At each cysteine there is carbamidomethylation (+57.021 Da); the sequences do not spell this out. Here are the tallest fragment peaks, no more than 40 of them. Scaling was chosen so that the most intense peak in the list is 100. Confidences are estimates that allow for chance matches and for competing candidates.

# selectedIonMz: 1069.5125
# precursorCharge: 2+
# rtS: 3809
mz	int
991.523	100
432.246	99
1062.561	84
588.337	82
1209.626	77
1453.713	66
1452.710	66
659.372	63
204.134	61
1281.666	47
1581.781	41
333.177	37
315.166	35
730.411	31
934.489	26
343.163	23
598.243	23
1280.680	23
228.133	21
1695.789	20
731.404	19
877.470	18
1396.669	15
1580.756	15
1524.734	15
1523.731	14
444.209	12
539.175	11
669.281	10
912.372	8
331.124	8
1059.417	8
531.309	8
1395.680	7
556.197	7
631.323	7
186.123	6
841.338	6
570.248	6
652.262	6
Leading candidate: INDTNGAGDAFAGGFAAGVVEGK
Probability correct: 99%
Mods: none | Theoretical neutral mass: 2137.0076 Da | Mass error: +1.3 ppm | Explained intensity: 85% | Bonds covered: 20 of 22 | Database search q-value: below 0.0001
Annotated peaks: 204.13 [y2], 333.18 [y3], 432.25 [y4], 531.31 [y5], 588.34 [y6], 659.37 [y7], 730.41 [y8], 877.47 [y9], 934.49 [y10], 991.52 [y11], 1062.56 [y12], 1209.63 [y13], 1280.68 [y14], 1395.68 [y15], 1452.71 [y16], 1523.73 [y17], 1580.76 [y18], 228.13 [b2], 343.16 [b3], 444.21 [b4], 186.12 [y2-H2O], 598.24 [b6-NH3], 669.28 [b7-NH3], 841.34 [b9-NH3], 912.37 [b10-NH3], 315.17 [a3], 331.12 [NDT internal], 1453.71 [y16 isotope], 1524.73 [y17 isotope]

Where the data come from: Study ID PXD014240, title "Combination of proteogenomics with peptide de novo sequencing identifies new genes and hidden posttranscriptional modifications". The sample was obtained from Sordaria macrospora. Conditions of this sample: strain: R19027 (wild type); genotype: wild type; genome: PRJNA391581; material: mycelium; time: 7 days; medium: BMM liquid medium; method: trypsin digestion, pH 8. Cleavage enzyme: trypsin.